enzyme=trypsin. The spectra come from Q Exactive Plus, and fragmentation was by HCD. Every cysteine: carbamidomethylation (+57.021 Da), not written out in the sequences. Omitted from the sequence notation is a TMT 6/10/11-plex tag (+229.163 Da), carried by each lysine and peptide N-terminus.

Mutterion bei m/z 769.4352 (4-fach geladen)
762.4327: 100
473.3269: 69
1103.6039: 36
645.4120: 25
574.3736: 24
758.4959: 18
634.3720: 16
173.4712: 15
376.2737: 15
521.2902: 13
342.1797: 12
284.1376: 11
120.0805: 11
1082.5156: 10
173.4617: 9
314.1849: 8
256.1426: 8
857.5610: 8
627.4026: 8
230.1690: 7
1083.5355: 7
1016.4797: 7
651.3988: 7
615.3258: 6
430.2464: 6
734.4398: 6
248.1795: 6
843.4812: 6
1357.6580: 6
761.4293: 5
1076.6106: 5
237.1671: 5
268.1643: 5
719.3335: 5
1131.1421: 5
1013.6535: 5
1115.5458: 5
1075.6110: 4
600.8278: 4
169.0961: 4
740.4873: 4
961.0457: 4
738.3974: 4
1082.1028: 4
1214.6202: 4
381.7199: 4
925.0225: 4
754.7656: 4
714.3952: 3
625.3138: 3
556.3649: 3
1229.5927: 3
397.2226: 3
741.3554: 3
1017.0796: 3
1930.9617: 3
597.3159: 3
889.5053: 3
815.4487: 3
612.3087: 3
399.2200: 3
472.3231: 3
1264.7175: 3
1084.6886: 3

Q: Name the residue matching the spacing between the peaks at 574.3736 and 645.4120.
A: The gap equals 71.0384 and corresponds to alanine (A), which has a residue mass of 71.0371.

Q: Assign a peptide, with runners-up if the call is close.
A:
1) YQLQPPFPWISGAEFAGVVLATPK: 0.99

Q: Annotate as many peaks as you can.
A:
* 376.27 = y1 +K
* 473.33 = y2 +P
* 237.17 = y2^2+
* 574.37 = y3 +T
* 645.41 = y4 +A
* 758.50 = y5 +L
* 857.56 = y6 +V
* 1013.65 = y8 +GV
* 1084.69 = y9 +A
* 521.29 = b2 +YQ
* 634.37 = b3 +L
* 762.43 = b4 +Q
* 1103.60 = b7 +PPF
* 556.36 = y3-18
* 627.40 = y4-18
* 740.49 = y5-18
* 734.44 = a4
* 1075.61 = a7
* 256.14 = int(PW-28)
* 284.14 = int(PW)
* 342.18 = int(PPF)
* 397.22 = int(PWI)
* 612.31 = int(PWISGA)
* 625.31 = int(PPFPW)
* 738.40 = int(PPFPWI)
* 120.08 = imm F
* 230.17 = tag ion
* 1076.61 = a7 M+1